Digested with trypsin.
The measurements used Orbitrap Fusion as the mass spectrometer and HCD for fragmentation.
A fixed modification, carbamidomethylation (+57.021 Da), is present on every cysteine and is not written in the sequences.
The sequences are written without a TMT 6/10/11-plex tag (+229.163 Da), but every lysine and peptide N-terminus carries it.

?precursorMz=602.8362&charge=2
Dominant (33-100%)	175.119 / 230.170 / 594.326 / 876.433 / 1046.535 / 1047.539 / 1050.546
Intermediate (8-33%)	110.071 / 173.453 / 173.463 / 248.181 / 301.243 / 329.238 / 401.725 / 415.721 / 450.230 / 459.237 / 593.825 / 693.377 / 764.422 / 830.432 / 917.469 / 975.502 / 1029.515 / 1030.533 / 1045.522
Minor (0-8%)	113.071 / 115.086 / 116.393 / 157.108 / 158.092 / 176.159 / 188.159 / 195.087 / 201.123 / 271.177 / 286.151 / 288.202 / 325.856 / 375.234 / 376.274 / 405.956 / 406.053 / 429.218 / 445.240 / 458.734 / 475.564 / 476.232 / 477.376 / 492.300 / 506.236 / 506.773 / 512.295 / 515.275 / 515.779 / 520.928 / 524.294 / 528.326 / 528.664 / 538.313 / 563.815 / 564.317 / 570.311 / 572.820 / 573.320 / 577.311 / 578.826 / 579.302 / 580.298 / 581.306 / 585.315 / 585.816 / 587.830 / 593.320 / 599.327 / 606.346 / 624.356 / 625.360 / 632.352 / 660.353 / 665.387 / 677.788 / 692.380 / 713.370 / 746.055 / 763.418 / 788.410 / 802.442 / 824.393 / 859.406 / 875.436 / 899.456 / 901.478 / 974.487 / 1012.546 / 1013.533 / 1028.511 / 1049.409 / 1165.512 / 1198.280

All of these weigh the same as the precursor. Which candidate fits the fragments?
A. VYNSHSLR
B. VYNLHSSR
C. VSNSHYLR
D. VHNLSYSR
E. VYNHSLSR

Option A.

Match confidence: 99%
Explained peaks: 175.119 is y1 +R, 288.202 is y2 +L, 375.234 is y3 +S, 512.295 is y4 +H, 599.327 is y5 +S, 713.370 is y6 +N, 876.433 is y7 +Y, 329.238 is b1 +V, 492.300 is b2 +Y, 606.346 is b3 +N, 693.377 is b4 +S, 830.432 is b5 +H, 415.721 is b5 2+, 917.469 is b6 +S, 459.237 is b6 2+, 515.779 is b7 2+ +L, 157.108 is y1-H2O, 158.092 is y1-NH3, 271.177 is y2-NH3, 859.406 is y7-NH3, 899.456 is b6-H2O, 450.230 is b6-H2O 2+, 1012.546 is b7-H2O, 1013.533 is b7-NH3, 506.773 is b7-H2O 2+, 301.243 is a1, 802.442 is a5, 593.825 is precursor-H2O 2+, 594.326 is precursor-NH3 2+, 110.071 is Imm-H, 230.170 is cleaved tag